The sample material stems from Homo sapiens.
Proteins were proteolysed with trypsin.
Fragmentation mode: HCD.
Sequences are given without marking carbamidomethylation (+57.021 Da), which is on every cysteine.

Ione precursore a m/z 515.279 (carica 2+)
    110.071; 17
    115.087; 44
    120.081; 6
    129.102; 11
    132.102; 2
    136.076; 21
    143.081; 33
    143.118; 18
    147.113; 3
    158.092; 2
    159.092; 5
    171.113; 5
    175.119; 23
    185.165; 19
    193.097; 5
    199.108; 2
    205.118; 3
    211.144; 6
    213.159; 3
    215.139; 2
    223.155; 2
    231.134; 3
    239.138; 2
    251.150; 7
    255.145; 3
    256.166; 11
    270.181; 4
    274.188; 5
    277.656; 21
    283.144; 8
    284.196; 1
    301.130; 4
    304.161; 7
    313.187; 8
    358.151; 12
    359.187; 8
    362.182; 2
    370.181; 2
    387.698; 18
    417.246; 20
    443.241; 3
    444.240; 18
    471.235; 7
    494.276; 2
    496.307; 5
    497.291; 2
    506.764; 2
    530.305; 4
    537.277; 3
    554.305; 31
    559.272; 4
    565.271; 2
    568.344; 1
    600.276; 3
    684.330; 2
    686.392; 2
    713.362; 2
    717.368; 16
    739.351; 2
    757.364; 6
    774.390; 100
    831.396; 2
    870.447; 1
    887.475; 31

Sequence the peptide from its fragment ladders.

Precursor: m/z 515.279; charge: 2+; neutral mass: 1028.543 Da.

The y-ion series, read from the C-terminus, with a start of 19.018 (water plus a proton):
y1 175.119: +156.101 = R
y2 304.161: +129.042 = E
y3 417.246: +113.085 = L/I
y4 554.305: +137.059 = H
y5 717.368: +163.063 = Y
y6 774.390: +57.022 = G
y7 887.475: +113.085 = L/I
The gap from the last y ion to the whole peptide (MH+) is 142.08, which corresponds to maybe A + A

b ladder, starting at 1.007 for a proton, read from the N-terminus:
b ion 143.081: +142.074 = maybe A + A
b ion 256.166: +113.085 = L/I
b ion 313.187: +57.021 = G

Combined: (142.074 Da)LGYHLER. These steps give only the mass of each gap. L is written for L/I.

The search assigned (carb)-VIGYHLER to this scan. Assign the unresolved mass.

142.074 = (carb)-V (calculated 142.074)
Peptide mass: 1028.540 Da (calculated).

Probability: 0.99
Peaks accounted for: y1 +R (175.119) | y2 +E (304.161) | y3 +L (417.246) | y4 +H (554.305) | y4^2 (277.656) | y5 +Y (717.368) | y5^2 (359.187) | y6 +G (774.390) | y6^2 (387.698) | y7 +I (887.475) | y7^2 (444.240) | b1 +(carb)-V (143.081) | b2 +I (256.166) | b3 +G (313.187) | y1-17 (158.092) | y4-17 (537.277) | y6-17 (757.364) | y7-17 (870.447) | a1 (115.087) | parent-17^2 (506.764) | int IG-28 (143.118) | int IG (171.113) | int HL-28 (223.155) | int HL (251.150) | int YH (301.130) | int GYH (358.151) | int IGYH (471.235) | immonium H (110.071) | immonium Y (136.076)